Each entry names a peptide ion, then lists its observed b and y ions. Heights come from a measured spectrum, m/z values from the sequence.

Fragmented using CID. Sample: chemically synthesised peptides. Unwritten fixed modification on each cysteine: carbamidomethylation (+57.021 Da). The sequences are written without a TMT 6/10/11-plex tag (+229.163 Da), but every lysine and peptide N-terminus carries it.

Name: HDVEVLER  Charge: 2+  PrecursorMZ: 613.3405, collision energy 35
• 482.2561: 100 b2
• 744.4250: 96 y6
• 710.3671: 55 b4
• 516.3140: 49 y4
• 1051.5621: 45 b7
• 859.4520: 41 y7
• 809.4355: 35 b5
• 922.5195: 23 b6
• 367.2291: 18 b1
• 581.3245: 17 b3
• 405.2214: 16 b5^2+
• 355.6872: 11 b4^2+
• 175.1190: 8 y1
• 526.2847: 8 b7^2+
• 645.3566: 8 y5
• 417.2456: 4 y3
• 461.7634: 3 b6^2+
• 304.1616: 2 y2

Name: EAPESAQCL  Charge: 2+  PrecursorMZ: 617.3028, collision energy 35
• 942.4730: 100 b7
• 292.1326: 55 y2
• 814.4144: 55 b6
• 656.3453: 33 b4
• 420.1911: 30 y3
• 430.2499: 27 b2
• 578.2603: 24 y5
• 804.3557: 21 y7
• 359.2128: 15 b1
• 743.3773: 15 b5
• 491.2282: 6 y4
• 875.3928: 6 y8

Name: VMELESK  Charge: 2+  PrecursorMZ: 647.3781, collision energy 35
• 965.5175: 100 y6
• 463.3078: 91 y2
• 589.3217: 76 b3
• 705.4344: 76 y4
• 329.2386: 68 b1
• 831.4484: 65 b5
• 702.4058: 45 b4
• 592.3503: 43 y3
• 834.4770: 41 y5
• 460.2791: 33 b2
• 376.2757: 31 y1
• 918.4804: 15 b6
• 483.2624: 2 y6^2+

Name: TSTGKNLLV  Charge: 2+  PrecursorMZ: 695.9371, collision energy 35
• 637.3976: 100 b8^2+
• 580.8556: 79 b7^2+
• 524.3136: 30 b6^2+
• 1060.6564: 14 y8
• 872.5767: 7 y6
• 331.2179: 6 b1
• 467.2921: 6 b5^2+
• 973.6243: 6 y7
• 418.2499: 3 b2
• 519.2976: 2 b3
• 576.3190: 1 b4
• 815.5552: 1 y5
• 933.5770: 1 b5

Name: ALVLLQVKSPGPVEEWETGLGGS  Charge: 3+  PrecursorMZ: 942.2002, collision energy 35
• 662.4600: 100 b8^2+
• 705.9761: 39 b9^2+
• 881.0738: 22 b13^2+
• 831.5396: 17 b12^2+
• 1103.1560: 15 b16^2+
• 867.5865: 14 b6
• 1167.6774: 12 b17^2+
• 1501.6805: 12 y15
• 1246.7119: 10 b19^2+
• 783.0132: 9 b11^2+
• 806.3679: 9 y8
• 1218.2012: 8 b18^2+
• 1414.6486: 8 y14
• 979.5071: 6 y17^2+
• 1010.1163: 6 b15^2+
• 513.3598: 5 b3
• 739.5280: 5 b5
• 754.5024: 5 b10^2+
• 929.9728: 5 y16^2+
• 1064.4531: 5 y10
• 491.2460: 4 y6
• 626.4438: 4 b4
• 966.6549: 4 b7
• 1043.5364: 4 y18^2+
• 1156.6204: 4 y20^2+
• 1100.0784: 3 y19^2+
• 1206.1547: 3 y21^2+
• 1303.2539: 3 b20^2+
• 414.2914: 2 b2
• 620.2886: 2 y7
• 945.5950: 2 b14^2+
• 1260.5742: 2 y12
• 1262.6967: 2 y22^2+
• 1323.9128: 2 b8
• 390.1983: 1 y5
• 1317.5957: 1 y13
• 1410.9448: 1 b9

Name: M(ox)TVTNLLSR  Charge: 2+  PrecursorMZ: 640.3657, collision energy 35
• 903.5258: 100 y8
• 1018.5804: 81 b7
• 377.2056: 77 b1
• 802.4781: 71 y7
• 905.4964: 51 b6
• 1105.6124: 48 b8
• 703.4097: 45 y6
• 577.3217: 37 b3
• 792.4123: 37 b5
• 375.2350: 33 y3
• 478.2533: 17 b2
• 602.3621: 16 y5
• 488.3191: 15 y4
• 262.1510: 12 y2
• 678.3694: 11 b4
• 301.6847: 6 y5^2+
• 452.2665: 3 y8^2+

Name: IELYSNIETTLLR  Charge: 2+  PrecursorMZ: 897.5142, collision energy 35
• 472.2969: 100 b2
• 1209.6473: 87 y10
• 1046.5841: 83 y9
• 1451.7740: 76 y12
• 585.3809: 67 b3
• 1322.7314: 65 y11
• 748.4443: 61 b4
• 603.3824: 60 y5
• 1191.6459: 57 b8
• 949.5192: 47 b6
• 1062.6033: 39 b7
• 343.2543: 32 b1
• 835.4763: 22 b5
• 959.5520: 21 y8
• 732.4250: 18 y6
• 845.5091: 18 y7
• 1619.9093: 16 b12
• 1292.6936: 9 b9
• 502.3347: 7 y4
• 1506.8253: 7 b11
• 1393.7412: 6 b10
• 401.2871: 3 y3
• 288.2030: 2 y2

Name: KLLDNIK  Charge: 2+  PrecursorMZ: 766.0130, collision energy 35
• 603.4027: 100 y3
• 928.6232: 98 b4
• 587.4281: 26 b1
• 376.2757: 24 y1
• 944.5978: 20 y6
• 1155.7501: 14 b6
• 718.4297: 13 y4
• 831.5137: 13 y5
• 700.5121: 12 b2
• 1042.6661: 11 b5
• 813.5963: 10 b3
• 464.8152: 9 b4^2+
• 489.3598: 6 y2
• 521.8367: 6 b5^2+
• 578.3787: 3 b6^2+